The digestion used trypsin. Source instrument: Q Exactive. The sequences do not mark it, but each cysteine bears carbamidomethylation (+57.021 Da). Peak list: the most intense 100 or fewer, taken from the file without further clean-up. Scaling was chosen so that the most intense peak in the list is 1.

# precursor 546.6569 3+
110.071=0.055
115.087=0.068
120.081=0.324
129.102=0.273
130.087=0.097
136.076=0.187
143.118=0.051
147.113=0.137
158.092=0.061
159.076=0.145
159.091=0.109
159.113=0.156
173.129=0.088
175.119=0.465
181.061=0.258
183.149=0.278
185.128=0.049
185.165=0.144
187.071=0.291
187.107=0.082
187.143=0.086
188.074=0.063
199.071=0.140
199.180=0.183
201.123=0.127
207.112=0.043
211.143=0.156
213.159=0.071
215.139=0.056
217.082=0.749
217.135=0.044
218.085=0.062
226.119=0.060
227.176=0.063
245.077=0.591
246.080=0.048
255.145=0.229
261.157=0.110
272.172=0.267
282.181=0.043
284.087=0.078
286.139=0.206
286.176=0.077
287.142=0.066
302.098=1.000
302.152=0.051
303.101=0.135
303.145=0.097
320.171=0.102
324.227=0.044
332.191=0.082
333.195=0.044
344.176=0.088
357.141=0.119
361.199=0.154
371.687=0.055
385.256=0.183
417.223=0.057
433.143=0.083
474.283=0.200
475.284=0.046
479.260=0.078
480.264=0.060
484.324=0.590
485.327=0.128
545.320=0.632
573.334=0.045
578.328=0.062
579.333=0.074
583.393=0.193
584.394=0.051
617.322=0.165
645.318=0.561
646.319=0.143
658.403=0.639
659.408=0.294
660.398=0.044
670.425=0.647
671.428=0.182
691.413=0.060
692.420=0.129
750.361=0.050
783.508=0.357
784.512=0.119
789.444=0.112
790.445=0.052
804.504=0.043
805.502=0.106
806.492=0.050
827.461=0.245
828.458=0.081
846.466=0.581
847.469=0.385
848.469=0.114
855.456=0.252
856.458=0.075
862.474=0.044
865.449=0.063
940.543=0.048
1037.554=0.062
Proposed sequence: YRPPMPILSVVIPR
Probability correct: 99%
Modifications: none | Molecular formula: C77H128N20O17S | Monoisotopic mass: 1636.9487 Da | Precursor error: +0.1 ppm | Explained intensity: 33% | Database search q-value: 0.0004 | Neutral mass: 1636.949 Da | Residues the ladder does not order: Y1-R2, P4-M5
Peaks accounted for: imm(Y) 136.076, y1-NH3 158.092, y1 175.119, y2-NH3 255.145, y2 272.172, internal SVV 286.176, b2-NH3 303.145, b2 320.171, internal PIL 324.227, b6++ 371.687, y3 385.256, b3 417.223, y4 484.324, y4 isotope 485.327, y5 583.393, y5 isotope 584.394, a5 617.322, b5 645.318, b5 isotope 646.319, y6 670.425, y6 isotope 671.428, y7 783.508, y7 isotope 784.512, a7 827.461, a7 isotope 828.458, b7 855.456, b7 isotope 856.458, b9-H2O 1037.554
Probably mixed in: DAVLLVFANK/2 at m/z 545.32, with y1 147.113, b2 187.071, y2 261.157, b3 286.139, y3 332.191, y4 479.260, y5 578.328, y6 691.413